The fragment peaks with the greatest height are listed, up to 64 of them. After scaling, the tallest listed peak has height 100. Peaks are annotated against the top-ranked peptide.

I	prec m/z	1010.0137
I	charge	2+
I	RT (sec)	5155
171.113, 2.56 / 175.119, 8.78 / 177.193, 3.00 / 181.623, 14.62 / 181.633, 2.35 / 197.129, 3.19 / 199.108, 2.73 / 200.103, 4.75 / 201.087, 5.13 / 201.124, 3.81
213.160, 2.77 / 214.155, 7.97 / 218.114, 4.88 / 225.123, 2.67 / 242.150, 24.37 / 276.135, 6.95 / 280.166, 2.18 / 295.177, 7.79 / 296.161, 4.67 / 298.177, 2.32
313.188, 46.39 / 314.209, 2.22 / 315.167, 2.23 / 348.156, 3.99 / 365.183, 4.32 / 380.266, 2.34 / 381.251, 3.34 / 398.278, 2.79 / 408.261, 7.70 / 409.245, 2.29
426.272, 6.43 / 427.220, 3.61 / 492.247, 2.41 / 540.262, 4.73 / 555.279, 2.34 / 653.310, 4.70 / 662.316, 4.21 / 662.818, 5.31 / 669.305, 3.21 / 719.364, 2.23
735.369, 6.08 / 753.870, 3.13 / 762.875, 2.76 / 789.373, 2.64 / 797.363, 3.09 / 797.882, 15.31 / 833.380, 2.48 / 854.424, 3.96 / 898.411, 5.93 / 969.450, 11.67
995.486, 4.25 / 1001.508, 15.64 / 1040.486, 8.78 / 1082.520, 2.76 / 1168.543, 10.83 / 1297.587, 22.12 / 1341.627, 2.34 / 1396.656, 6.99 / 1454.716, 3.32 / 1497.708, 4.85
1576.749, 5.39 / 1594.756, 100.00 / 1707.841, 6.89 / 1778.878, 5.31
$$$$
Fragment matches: b7 735.369, b13-H2O++ isotope 662.818, y2-NH3 201.087, y2 218.114, y2-H2O 200.103, y3 365.183, b9 995.486, b13-H2O++ 662.316, y3-NH3 348.156, b14 1454.716, b10 1082.520, b2 171.113, b5 492.247, b13 1341.627
Sequences that fit:
1. AVTGYKDPYSGTTISLFQA - 90%
Error: +6.5 ppm | Matched intensity: 11% | Backbone bonds with an ion: 9 of 18 | Order taken from the database: A1-V2, T3-Y5, K6-D7, P8-Y9, G11-T13, S15-L16, Q18-A19

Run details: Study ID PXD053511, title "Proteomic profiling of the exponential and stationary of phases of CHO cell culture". The material is from Cricetulus griseus. Conditions of this sample: strain: CHO-K1GS (non-antibody producing); material: cell pellet; medium: CD FortiCHO with 4 mM L-glutamine; treatment: cycloheximide before harvest; dose: 100 µg/ml for 5 min; time: 96 h (exponential phase). Enzyme used for proteolysis: trypsin. MS2 spectra: HCD, acquired on Orbitrap Eclipse.